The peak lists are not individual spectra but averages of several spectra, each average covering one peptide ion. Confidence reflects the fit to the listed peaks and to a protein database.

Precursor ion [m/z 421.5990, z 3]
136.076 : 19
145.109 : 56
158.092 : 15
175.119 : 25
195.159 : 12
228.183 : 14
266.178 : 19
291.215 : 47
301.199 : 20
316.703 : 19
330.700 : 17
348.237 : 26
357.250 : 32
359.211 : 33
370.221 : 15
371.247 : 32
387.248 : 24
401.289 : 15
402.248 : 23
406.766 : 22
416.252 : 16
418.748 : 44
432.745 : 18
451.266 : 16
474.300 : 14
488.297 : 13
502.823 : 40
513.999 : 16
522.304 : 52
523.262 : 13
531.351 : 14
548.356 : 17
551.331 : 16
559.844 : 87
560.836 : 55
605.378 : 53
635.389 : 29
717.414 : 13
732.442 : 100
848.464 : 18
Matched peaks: 175.119 = y(1)+ +R, 451.266 = y(3)+ +YI, 522.304 = y(4)+ +A, 635.389 = y(5)+ +L, 732.442 = y(6)+ +P, 502.823 = y(7)++ +K(+144.10), 531.351 = b(2)+ +(+144.10)-NK(+144.10), 266.178 = b(2)++, 371.247 = b(4)++ +PL, 406.766 = b(5)++ +A, 488.297 = b(6)++ +Y, 158.092 = y(1)-NH3+, 136.076 = Imm-Y, 145.109 = cleaved tag
Peptide candidates:
- (+144.10)-NK(+144.10)PLAYIR | secure, 99%
Mods: an iTRAQ 4-plex tag on the N-terminus and an iTRAQ 4-plex tag on K2
Share of listed intensity explained: 40%
Cleavages seen: 7 of 7

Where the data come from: In terms of species, the sample is from Plasmodium falciparum. Fragmented using HCD.